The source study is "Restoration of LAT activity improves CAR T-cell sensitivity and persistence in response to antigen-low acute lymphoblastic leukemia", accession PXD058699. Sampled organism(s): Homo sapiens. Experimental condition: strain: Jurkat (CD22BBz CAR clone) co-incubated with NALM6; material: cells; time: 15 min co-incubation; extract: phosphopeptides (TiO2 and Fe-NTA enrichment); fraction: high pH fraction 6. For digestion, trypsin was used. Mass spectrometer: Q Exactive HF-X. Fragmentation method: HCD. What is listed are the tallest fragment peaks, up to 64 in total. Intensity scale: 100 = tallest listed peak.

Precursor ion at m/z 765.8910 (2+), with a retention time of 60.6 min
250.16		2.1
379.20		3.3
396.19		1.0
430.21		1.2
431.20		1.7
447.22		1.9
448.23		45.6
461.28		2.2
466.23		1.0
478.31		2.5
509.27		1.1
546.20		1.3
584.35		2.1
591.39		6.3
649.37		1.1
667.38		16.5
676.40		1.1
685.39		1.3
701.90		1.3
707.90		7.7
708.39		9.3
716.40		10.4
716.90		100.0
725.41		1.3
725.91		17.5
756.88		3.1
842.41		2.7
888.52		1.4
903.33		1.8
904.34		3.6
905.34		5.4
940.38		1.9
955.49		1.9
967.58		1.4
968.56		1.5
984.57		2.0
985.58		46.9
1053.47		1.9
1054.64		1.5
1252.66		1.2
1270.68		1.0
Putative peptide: R(+6.02)SES(+79.97)PPAELPSLR(+6.02), probability 0.99
PTMs: a heavy SILAC label on R1, phosphorylation on S4 and a heavy SILAC label on R13 | Formula: C49[13C]12H104N19O24P | Matched intensity: 70% | Bonds covered: 5 of 12 | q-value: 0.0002 | Protein: E3 ubiquitin-protein ligase TRIP12 (TRIP12, Q14669) | Location: 309-321 | Protein's organism: Homo sapiens | Observed mass: 1529.767 Da | Order not shown by the fragments: R1-S2, P5-E8, P10-R13
Annotated peaks: y4 478.31, y5 591.39, y9 985.58, b2 250.16, b3 379.20, b4 546.20, b8 940.38, b9 1053.47, y4-NH3 461.28, y9-H2O 967.58, y12-H3PO4 1270.68, b4-H3PO4 448.23, b8-H3PO4 842.41, b9-H3PO4 955.49, b12-H3PO4 1252.66, p-H3PO4++ 716.90, p-H2O++ 756.88